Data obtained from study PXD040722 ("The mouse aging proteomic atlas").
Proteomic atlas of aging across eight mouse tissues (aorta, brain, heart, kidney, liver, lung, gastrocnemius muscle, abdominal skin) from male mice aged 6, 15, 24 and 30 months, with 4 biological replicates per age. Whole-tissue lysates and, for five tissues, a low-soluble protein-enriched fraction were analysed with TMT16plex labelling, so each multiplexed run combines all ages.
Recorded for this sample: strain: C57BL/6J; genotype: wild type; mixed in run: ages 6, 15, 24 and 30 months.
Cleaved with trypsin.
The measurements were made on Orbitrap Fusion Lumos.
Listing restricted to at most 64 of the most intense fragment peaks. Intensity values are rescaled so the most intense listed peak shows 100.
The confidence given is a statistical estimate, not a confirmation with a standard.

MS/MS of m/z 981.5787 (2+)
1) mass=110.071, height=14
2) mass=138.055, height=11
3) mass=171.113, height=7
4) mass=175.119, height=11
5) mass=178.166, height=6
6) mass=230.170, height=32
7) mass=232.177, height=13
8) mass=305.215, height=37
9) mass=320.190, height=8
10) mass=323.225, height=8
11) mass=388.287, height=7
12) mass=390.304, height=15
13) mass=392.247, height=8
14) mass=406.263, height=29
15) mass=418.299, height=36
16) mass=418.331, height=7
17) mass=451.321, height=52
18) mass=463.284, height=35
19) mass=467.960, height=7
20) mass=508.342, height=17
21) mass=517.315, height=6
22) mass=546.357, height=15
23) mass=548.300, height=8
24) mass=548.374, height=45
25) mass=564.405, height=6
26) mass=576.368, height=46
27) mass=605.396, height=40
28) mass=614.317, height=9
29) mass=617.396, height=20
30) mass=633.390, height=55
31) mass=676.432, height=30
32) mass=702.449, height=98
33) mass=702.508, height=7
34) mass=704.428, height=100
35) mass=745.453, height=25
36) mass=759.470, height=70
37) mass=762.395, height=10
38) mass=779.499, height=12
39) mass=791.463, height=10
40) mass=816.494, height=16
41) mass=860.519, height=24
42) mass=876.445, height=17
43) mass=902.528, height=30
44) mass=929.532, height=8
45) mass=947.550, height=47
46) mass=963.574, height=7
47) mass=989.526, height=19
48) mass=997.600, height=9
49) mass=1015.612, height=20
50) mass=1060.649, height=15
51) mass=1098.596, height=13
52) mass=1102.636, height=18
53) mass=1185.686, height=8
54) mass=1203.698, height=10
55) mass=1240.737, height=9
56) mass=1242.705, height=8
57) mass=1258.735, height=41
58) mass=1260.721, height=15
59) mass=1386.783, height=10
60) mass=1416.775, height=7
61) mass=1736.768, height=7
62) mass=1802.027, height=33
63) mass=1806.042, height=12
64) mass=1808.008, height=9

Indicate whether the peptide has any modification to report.
Yes; a TMTpro tag on the N-terminus and a TMTpro tag on K15.

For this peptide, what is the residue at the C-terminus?
K, lysine.

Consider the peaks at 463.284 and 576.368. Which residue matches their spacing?
The spacing comes out at 113.084. That corresponds to leucine or isoleucine (L/I), residue mass 113.084.

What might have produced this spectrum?
[TMTpro]-TGIGAPTISTGPPGK[TMTpro]
Conf.: confident, 99%
Other possibilities: none

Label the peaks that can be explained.
171.113,internal-GI
305.215,tag ion
406.263,b1+
451.321,y1+
463.284,b2+
508.342,y2+
548.374,a3+
576.368,b3+
605.396,y3+
633.390,b4+
676.432,a5+
702.449,y4+
704.428,b5+
759.470,y5+
860.519,y6+
902.528,b7+
929.532,y7-H2O+
947.550,y7+
997.600,b8-H2O+
1015.612,b8+
1102.636,b9+
1185.686,b10-H2O+
1203.698,b10+
1242.705,b11-H2O+
1258.735,y10+
1260.721,b11+
1386.783,y12+

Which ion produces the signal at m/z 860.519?
Ion: y6+. m/z: 860.519. Corresponds to the last 6 residues (TGPPGK), charge 1+.

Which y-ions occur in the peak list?
y1, y2, y3, y4, y5, y6, y7, y10 and y12.